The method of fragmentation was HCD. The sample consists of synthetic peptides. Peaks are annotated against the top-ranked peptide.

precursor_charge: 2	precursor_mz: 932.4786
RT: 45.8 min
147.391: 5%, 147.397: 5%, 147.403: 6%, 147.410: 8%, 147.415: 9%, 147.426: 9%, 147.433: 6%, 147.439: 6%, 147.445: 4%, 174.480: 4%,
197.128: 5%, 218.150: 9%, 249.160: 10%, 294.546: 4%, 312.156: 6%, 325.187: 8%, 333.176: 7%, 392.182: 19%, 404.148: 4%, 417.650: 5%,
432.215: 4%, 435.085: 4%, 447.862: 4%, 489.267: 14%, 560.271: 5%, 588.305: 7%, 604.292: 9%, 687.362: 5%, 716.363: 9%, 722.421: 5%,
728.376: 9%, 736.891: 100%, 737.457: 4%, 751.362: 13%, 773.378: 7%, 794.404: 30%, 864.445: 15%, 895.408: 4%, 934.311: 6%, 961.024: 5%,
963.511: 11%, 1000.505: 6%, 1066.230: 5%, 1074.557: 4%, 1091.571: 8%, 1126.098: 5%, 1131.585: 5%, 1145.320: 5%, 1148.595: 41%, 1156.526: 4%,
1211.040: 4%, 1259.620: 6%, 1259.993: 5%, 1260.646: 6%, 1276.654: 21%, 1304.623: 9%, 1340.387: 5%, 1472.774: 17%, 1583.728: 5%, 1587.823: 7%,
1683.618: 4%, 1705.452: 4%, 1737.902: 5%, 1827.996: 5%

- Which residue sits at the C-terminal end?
  Residue: lysine (K).

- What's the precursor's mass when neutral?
  First m/z − 1.00728, then × 2: 1862.943 Da.

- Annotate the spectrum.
  - 197.128: PV internal
- 218.150: y2
- 249.160: a2
- 312.156: DPV internal
- 325.187: PVQ internal
- 333.176: y3
- 392.182: b3
- 489.267: y5
- 588.305: b5
- 604.292: y6
- 716.363: b6
- 728.376: y14-NH3(2+)
- 736.891: y14(2+)
- 751.362: y7
- 773.378: b7
- 794.404: y15(2+)
- 864.445: y8
- 963.511: y9
- 1000.505: b9
- 1074.557: y10-NH3
- 1091.571: y10
- 1148.595: y11
- 1259.620: y12-NH3
- 1276.654: y12
- 1472.774: y14

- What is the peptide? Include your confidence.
  LYDPVQGQVLFDGVDAK
Confidence: 99%

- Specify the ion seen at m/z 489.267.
  For m/z 489.267, the assignment is y5: the last 5 residues (GVDAK), charge 1+.